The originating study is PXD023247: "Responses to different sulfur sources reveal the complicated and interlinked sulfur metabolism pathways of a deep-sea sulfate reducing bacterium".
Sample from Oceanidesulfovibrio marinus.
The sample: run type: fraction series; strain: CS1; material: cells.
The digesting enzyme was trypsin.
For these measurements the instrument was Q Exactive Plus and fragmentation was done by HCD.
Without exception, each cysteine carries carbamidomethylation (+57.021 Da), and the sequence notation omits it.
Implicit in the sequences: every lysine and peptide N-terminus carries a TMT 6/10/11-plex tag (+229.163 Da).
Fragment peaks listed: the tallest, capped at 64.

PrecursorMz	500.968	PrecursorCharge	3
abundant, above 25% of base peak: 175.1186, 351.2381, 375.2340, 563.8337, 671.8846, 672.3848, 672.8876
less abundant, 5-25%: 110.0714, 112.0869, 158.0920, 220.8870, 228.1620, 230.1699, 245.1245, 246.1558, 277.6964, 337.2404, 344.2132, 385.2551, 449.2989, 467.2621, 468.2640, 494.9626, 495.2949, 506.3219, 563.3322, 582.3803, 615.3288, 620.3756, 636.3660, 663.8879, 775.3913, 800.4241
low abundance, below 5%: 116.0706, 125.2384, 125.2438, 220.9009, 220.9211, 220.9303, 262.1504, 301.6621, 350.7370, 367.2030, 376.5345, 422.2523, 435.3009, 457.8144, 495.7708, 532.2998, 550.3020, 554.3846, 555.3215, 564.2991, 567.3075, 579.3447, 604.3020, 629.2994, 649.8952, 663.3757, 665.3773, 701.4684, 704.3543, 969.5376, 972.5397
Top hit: NKPVNDLSR
Probability: 99%
PTMs: only the fixed ones | Elemental formula: C59[13C]8H115N17[15N]2O19 | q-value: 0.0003 | Observed mass: 1499.882 Da | Order taken from the database: P3-V4
Fragment matches: 175.12 [y1], 262.15 [y2], 375.23 [y3], 604.30 [y5], 800.42 [y7], 579.34 [y8(2+)], 344.21 [b1], 701.47 [b2], 351.24 [b2(2+)], 449.30 [b4(2+)], 506.32 [b5(2+)], 563.83 [b6(2+)], 620.38 [b7(2+)], 663.89 [b8(2+)], 158.09 [y1-NH3], 245.12 [y2-NH3], 555.32 [b6-NH3(2+)], 494.96 [precursor-H2O(3+)], 495.29 [precursor-NH3(3+)], 554.38 [KPV internal], 112.09 [R-NH3 immonium], 230.17 [cleaved tag]